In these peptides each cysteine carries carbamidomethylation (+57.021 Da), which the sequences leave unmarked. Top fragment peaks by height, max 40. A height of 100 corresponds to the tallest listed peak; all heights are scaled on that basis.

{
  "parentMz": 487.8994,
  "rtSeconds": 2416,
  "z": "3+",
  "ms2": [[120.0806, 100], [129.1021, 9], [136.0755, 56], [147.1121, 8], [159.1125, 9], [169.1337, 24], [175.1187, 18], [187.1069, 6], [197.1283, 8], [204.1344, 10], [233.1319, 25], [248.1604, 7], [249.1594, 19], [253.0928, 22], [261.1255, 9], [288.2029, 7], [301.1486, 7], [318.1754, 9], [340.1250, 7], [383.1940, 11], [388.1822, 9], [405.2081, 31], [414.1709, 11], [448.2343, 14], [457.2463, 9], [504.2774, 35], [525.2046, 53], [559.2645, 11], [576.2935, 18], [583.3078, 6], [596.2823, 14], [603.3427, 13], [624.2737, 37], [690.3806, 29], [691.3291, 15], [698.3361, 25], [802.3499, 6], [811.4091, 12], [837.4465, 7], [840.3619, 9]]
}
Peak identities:
y1 175.1187
y2 288.2029
y3 448.2343
y4 576.2935
y5 691.3291
b2 261.1255
b4 457.2463
y4-NH3 559.2645
y6-NH3 802.3499
b2-CH4SO 197.1283
a2 233.1319
Proposed peptide: M[+15.9949]LPVADQDQCIR
Match probability: 98%
Calculated mass: 1460.6752 Da
Explained intensity: 19%
Backbone bonds with an ion: 7 of 11
Protein: Haptoglobin (HP, P00738)
Observed mass: 1460.676 Da
Peptide ends: one end was not made by the enzyme

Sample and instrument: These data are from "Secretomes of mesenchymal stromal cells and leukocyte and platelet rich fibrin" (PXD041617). Sample: Homo sapiens. The sample: material: L-PRF conditioned medium; extract: conditioned medium, 3 kDa ultrafiltration. enzyme=trypsin. The peptide ions were fragmented by HCD; the mass spectrometer was LTQ Orbitrap Elite.